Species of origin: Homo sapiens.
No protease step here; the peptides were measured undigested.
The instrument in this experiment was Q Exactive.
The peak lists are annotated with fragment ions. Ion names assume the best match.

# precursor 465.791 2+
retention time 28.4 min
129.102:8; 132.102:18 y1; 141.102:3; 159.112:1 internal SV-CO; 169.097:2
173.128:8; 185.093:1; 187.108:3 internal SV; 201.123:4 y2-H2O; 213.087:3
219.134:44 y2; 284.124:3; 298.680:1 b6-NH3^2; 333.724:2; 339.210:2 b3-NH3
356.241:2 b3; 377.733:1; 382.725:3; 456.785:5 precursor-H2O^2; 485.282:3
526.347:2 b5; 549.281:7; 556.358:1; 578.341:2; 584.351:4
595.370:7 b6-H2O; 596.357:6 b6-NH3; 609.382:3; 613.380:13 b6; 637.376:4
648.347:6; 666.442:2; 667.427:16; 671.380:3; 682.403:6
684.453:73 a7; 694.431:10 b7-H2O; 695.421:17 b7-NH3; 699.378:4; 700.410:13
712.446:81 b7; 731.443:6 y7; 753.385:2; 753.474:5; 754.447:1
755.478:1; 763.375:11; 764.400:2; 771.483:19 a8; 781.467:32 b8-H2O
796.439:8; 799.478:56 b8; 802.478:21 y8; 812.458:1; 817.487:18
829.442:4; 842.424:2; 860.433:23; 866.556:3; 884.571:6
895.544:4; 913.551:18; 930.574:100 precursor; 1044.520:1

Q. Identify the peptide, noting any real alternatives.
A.
- KARLGSVSL 99%
Likely co-fragmented peptide: APDVGRM(ox)GI (2+, m/z 466.24): 169.097 -> b2 | 284.124 -> b3 | 549.281 -> y5 | 648.347 -> y6 | 763.375 -> y7 | 860.433 -> y8